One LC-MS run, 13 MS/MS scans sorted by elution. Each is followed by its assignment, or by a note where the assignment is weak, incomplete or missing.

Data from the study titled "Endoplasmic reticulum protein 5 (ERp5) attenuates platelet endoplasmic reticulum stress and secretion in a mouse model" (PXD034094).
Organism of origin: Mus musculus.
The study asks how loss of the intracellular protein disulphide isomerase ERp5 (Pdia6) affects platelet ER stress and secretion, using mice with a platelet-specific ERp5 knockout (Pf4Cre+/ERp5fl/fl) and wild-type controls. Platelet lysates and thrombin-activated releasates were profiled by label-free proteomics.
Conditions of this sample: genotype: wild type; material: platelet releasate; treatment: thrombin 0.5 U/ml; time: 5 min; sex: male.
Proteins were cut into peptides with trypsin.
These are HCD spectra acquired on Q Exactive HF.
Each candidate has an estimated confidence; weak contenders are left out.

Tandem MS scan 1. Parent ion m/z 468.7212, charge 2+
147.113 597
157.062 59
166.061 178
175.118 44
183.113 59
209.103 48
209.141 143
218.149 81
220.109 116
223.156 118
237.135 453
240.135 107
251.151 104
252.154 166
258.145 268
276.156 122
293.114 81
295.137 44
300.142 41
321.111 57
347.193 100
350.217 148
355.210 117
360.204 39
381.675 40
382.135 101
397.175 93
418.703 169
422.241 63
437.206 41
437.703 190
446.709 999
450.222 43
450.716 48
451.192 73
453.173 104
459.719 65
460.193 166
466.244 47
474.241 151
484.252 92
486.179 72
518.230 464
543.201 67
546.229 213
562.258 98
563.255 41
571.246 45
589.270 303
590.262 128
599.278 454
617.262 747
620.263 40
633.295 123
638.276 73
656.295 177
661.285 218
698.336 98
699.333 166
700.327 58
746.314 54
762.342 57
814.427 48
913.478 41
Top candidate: VHLTDAEK plus an aluminium ion in place of three protons (+23.958 Da), site not determined (high, 90%)
Fragment ions: y1 147.113, y2 276.156, y3 347.193, y4 486.179, b2 237.135, b3 350.217, b6 661.285, y2-H2O 258.145, a2 209.141, a6 633.295, prec-H2O++ 459.719

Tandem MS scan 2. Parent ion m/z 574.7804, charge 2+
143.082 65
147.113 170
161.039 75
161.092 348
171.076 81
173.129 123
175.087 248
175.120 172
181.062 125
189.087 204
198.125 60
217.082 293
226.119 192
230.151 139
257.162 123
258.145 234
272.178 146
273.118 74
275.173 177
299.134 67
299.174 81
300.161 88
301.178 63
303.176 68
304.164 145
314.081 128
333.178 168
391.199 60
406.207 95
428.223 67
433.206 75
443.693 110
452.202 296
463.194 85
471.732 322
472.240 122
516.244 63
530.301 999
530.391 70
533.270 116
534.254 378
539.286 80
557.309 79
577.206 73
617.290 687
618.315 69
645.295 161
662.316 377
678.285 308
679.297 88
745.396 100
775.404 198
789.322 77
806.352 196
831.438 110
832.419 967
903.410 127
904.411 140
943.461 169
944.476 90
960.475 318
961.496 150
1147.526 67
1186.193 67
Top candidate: TSQGLQTEQ(+0.98)R (very high, 98%)
Theoretical neutral mass: 1147.5469 Da | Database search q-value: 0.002 | Order taken from the database: T1-S2
Fragment ions: y1 175.120, y2 304.164, y3 433.206, y4 534.254, y5 662.316, y6 775.404, y7 832.419, y8 960.475, b2 189.087, y4-H2O 516.244, y5-NH3 645.295, y8-NH3 943.461, y8-H2O++ 471.732, b2-H2O 171.076, b3-H2O 299.134, a2 161.092, internal SQG 273.118, internal QGL 299.174, internal LQTE 472.240

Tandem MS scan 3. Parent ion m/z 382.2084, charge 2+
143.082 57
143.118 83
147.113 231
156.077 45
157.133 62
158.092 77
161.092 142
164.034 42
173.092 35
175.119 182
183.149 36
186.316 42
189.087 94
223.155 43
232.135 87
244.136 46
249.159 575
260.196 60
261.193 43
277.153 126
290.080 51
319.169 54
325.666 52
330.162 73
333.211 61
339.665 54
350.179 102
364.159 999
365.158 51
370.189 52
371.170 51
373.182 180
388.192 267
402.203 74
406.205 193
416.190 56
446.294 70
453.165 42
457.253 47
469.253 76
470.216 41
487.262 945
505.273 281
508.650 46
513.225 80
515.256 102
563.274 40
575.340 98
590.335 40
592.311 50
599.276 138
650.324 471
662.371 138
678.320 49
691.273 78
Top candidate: LYVS(-18.01)SGR (moderate, 70%) or LYVSS(-18.01)GR (very low, 15%)
The doubt is over which residue is modified.
Fragment ions, taking the likeliest candidate: y1 175.119, y3 319.169, y4 388.192, y5 487.262, y5++ 244.136, y6 650.324, y6++ 325.666, b2 277.153, y1-NH3 158.092, y4-H2O 370.189, y4-NH3 371.170, y5-H2O 469.253, a2 249.159

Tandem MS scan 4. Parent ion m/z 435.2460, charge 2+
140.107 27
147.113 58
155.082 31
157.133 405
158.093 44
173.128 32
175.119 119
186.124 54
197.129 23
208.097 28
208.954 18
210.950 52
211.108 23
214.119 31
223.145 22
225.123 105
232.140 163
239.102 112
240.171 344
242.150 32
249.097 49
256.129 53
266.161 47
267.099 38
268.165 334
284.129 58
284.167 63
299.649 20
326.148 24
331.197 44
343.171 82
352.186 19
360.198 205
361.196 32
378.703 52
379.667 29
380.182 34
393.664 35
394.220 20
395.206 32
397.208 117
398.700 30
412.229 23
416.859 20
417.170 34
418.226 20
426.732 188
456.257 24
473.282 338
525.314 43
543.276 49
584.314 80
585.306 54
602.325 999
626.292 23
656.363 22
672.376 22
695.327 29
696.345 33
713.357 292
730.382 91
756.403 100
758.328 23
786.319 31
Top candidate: (+26.02)-LQELQGR (high, 85%)
Theoretical neutral mass: 868.4767 Da | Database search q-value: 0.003 | Order taken from the database: none
Fragment ions: y1 175.119, y2 232.140, y3 360.198, y4 473.282, y5 602.325, y6 730.382, b1 140.107, b2 268.165, b3 397.208, y1-NH3 158.093, y3-NH3 343.171, y4-NH3 456.257, y5-H2O 584.314, y6-NH3 713.357, b3-NH3 380.182, a2 240.171, prec-NH3++ 426.732, internal LQ 242.150

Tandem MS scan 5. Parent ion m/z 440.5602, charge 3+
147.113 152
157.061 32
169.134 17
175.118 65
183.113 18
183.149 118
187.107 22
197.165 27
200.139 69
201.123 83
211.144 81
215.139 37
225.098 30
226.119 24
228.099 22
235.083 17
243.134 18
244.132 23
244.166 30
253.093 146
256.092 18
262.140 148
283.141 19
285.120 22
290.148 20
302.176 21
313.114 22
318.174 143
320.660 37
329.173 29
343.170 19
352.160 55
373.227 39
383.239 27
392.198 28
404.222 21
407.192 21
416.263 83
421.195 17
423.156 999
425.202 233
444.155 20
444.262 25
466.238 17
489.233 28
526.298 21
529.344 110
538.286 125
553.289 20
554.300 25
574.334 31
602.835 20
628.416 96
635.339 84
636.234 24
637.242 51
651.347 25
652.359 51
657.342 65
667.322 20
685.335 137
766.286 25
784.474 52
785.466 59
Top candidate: KIMAD(-18.01)SGPIYDK (low, 55%) or KIMADS(-18.01)GPIYDK (very low, 35%)
The doubt is over which residue is modified.
Fragment ions, taking the likeliest candidate: y1 147.113, y2 262.140, y3 425.202, y4 538.286, y5 635.339, y5++ 318.174, b3 373.227, b4 444.262, b7 685.335, b7++ 343.170, y2-H2O 244.132, y3-H2O 407.192, b7-H2O 667.322, a7 657.342, internal AD(-18.01)S 256.092, internal AD(-18.01)SG 313.114, internal PIYD 489.233

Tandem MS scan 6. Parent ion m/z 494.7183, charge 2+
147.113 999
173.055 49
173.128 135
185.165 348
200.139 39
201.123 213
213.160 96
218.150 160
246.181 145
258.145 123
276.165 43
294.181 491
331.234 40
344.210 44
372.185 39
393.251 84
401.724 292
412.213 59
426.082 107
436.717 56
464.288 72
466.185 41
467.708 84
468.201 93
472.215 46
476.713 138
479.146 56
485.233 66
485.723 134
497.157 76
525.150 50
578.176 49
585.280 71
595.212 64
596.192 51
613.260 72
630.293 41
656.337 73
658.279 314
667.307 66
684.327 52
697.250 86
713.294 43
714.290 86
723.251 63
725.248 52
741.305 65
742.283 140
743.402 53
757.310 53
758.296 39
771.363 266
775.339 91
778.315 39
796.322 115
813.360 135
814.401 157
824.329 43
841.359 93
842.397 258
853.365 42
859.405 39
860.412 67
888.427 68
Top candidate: DGGGDVAFVK plus an aluminium ion in place of three protons (+23.958 Da), site not determined (high, 90%)
Fragment ions: y1 147.113, y2 246.181, y3 393.251, y4 464.288, b2 173.055, b5 426.082, b6 525.150, b7 596.192, y6-H2O 684.327, b7-H2O 578.176, b8-H2O 725.248, b9-H2O 824.329, a6 497.157, prec-H2O++ 485.723

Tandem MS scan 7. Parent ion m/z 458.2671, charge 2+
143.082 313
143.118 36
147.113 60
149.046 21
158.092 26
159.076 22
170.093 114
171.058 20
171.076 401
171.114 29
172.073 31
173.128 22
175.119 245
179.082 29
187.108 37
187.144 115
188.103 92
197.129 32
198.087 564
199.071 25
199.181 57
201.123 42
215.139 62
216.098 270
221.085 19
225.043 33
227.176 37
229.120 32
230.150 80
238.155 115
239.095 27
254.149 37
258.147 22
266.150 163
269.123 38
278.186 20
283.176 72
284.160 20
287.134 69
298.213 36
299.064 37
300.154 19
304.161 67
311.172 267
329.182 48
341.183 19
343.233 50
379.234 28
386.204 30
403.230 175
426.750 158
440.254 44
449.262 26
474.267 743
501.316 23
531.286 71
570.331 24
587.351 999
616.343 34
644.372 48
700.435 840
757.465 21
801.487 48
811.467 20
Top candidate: (+57.02)-GTLLAVER (moderate, 75%)
Fragment ions: y1 175.119, y2 304.161, y3 403.230, y4 474.267, y5 587.351, y6 700.435, y7 801.487, b2 216.098, b3 329.182, y1-NH3 158.092, y2-NH3 287.134, y3-NH3 386.204, b2-H2O 198.087, b3-H2O 311.172, a2 188.103, prec-H2O++ 449.262, internal AV-CO 143.118, internal AV 171.114, internal TL-CO 187.144, internal TL-H2O 197.129, internal LL-CO 199.181, internal VE-CO 201.123, internal TL 215.139, internal LL 227.176, internal VE 229.120, internal LLA 298.213, internal AVE 300.154

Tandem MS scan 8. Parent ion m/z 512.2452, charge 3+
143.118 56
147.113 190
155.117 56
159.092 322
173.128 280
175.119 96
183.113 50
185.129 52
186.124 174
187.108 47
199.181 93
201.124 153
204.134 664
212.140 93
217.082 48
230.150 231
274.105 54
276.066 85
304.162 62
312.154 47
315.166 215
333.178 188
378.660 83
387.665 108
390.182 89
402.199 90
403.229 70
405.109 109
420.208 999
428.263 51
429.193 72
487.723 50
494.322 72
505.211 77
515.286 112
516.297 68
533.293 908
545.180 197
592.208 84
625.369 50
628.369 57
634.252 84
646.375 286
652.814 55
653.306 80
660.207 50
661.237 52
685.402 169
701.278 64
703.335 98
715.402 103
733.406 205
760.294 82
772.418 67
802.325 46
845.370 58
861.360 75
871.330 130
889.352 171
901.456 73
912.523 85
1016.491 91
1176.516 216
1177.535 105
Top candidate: TKC(+57.02)DE(-18.01)WSIISEGK (low, 45%) or TKC(+57.02)DEWS(-18.01)IISEGK (very low, 20%) or TKC(+57.02)D(-18.01)EWSIISEGK (very low, 10%)
The doubt is over which residue is modified.
Fragment ions, taking the likeliest candidate: y1 147.113, y2 204.134, y3 333.178, y4 420.208, y5 533.293, y6 646.375, y7 733.406, b2 230.150, b3 390.182, b4 505.211, b6 802.325, b7 889.352, y2-H2O 186.124, y2-NH3 187.108, y3-H2O 315.166, y4-H2O 402.199, y5-H2O 515.286, y6-H2O 628.369, y7-H2O 715.402, b2-H2O 212.140, b7-H2O 871.330, a7 861.360, internal SI-CO 173.128, internal SI-H2O 183.113, internal SI 201.124, internal SE 217.082, internal SEG 274.105, internal C(+57.02)D 276.066, W immonium 159.092

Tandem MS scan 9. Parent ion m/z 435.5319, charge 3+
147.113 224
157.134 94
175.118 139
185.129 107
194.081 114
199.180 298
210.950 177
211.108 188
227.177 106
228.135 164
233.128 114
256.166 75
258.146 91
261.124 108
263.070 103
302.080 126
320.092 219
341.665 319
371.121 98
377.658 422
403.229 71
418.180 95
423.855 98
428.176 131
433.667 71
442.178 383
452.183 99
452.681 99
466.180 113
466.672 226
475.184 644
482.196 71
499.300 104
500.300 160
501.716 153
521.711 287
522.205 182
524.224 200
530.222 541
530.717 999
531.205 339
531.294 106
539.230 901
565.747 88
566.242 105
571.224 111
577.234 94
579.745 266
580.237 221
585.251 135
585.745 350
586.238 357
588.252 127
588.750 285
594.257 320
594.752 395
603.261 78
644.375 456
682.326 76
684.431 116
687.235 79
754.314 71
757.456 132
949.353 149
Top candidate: VQPYLDEFQK + a calcium ion in place of two protons (+37.947 Da) (site open) (very low, 25%)
Fragment ions: y1 147.113, y8++ 539.230, y9++ 603.261, b2 228.135, b6 754.314, y2-NH3 258.146, y5-NH3 687.235, y7-NH3++ 482.196, y8-H2O++ 530.222, y8-NH3++ 530.717, y9-H2O++ 594.257, y9-NH3++ 594.752, b2-NH3 211.108

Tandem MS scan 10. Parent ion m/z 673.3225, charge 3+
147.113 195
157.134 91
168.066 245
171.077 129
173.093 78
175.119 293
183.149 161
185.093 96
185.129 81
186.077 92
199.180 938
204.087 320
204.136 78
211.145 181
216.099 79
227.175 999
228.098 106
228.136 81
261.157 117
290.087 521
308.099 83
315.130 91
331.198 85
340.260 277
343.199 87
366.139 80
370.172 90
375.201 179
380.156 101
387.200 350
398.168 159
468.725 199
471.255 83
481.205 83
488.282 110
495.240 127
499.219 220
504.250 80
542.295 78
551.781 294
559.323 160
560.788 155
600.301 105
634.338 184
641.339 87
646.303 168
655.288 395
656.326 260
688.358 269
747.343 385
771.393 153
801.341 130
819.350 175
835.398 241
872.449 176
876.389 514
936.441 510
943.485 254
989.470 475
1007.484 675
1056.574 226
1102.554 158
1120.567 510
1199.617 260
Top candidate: (+26.02)-SGGSTTSQSPLLETC(+57.02)VPDR (moderate, 75%)
Fragment ions: y1 175.119, y3 387.200, y5 646.303, y6 747.343, y7 876.389, y8 989.470, y8++ 495.240, y9 1102.554, y9++ 551.781, y10 1199.617, y10++ 600.301, b2 171.077, b3 228.098, b4 315.130, b9 819.350, y3-NH3 370.172, b5-H2O 398.168, b6-H2O 499.219, b9-H2O 801.341

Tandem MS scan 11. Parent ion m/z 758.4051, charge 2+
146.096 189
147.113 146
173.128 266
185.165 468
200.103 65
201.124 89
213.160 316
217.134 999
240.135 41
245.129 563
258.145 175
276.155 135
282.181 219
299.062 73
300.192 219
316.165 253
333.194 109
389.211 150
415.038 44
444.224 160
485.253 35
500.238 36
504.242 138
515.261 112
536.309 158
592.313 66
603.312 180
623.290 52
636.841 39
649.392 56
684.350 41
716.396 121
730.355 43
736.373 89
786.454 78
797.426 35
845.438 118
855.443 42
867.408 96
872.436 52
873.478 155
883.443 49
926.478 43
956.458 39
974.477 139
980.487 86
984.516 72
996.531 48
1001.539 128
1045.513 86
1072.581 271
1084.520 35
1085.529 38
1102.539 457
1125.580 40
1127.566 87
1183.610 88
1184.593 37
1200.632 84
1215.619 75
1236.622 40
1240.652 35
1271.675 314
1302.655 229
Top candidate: (+26.02)-AFAQAQSHIFIEK (high, 85%)
Theoretical neutral mass: 1514.7882 Da | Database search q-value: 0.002 | Order taken from the database: A1-F2
Fragment ions: y1 147.113, y2 276.155, y4 536.309, y5 649.392, y6 786.454, y7 873.478, y8 1001.539, y9 1072.581, y10 1200.632, y11 1271.675, b2 245.129, b3 316.165, b4 444.224, b5 515.261, b7 730.355, b8 867.408, b9 980.487, b10 1127.566, b11 1240.652, y2-H2O 258.145, y8-NH3 984.516, y10-NH3 1183.610, y10-NH3++ 592.313, a2 217.134, internal AQ 200.103, internal SHIF 485.253

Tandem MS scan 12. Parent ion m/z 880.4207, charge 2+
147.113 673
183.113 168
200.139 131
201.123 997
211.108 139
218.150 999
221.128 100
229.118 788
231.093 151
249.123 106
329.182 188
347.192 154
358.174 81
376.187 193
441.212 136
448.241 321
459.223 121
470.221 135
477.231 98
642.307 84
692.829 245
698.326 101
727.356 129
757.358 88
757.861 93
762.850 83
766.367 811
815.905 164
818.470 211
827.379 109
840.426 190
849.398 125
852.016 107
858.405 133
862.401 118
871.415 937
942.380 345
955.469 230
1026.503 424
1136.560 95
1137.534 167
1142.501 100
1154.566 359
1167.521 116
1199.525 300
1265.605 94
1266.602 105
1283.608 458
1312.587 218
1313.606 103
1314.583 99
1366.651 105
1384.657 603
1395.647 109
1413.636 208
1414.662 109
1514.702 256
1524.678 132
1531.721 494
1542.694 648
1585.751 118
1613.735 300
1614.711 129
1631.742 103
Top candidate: EVFTEQADLSGITEAK and a sodium ion in place of a proton (+21.982 Da), position not fixed by the fragments (high, 90%)
Fragment ions: y1 147.113, y2 218.150, y3 347.192, y4 448.241, y8 818.470, y9 955.469, y10 1026.503, y11 1154.566, y12 1283.608, y12++ 642.307, y13 1384.657, y13++ 692.829, y14 1531.721, y14++ 766.367, y15++ 815.905, b2 229.118, b3 376.187, b4 477.231, b8 942.380, b10 1142.501, b11 1199.525, b13 1413.636, b14 1542.694, b15 1613.735, y2-H2O 200.139, y3-H2O 329.182, y11-H2O 1136.560, y11-NH3 1137.534, y12-H2O 1265.605, y13-H2O 1366.651, y14-NH3 1514.702, y14-H2O++ 757.358, y14-NH3++ 757.861, b2-H2O 211.108, b3-H2O 358.174, b4-H2O 459.223, b13-H2O 1395.647, b14-H2O 1524.678, a2 201.123, prec-H2O++ 871.415, internal FT-CO 221.128, internal FT 249.123, y12-H2O isotope 1266.602

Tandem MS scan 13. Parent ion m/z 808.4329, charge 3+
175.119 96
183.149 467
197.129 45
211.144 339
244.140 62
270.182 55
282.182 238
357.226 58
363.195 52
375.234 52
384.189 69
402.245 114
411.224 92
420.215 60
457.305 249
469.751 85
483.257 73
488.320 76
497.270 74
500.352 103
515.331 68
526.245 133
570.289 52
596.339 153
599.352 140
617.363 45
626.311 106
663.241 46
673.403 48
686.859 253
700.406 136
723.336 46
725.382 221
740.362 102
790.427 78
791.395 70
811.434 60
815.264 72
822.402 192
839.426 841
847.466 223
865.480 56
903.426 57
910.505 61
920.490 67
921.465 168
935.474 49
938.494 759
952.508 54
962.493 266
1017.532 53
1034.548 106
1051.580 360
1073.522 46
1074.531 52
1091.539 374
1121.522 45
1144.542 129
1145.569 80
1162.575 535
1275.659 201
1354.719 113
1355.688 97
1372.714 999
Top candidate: none found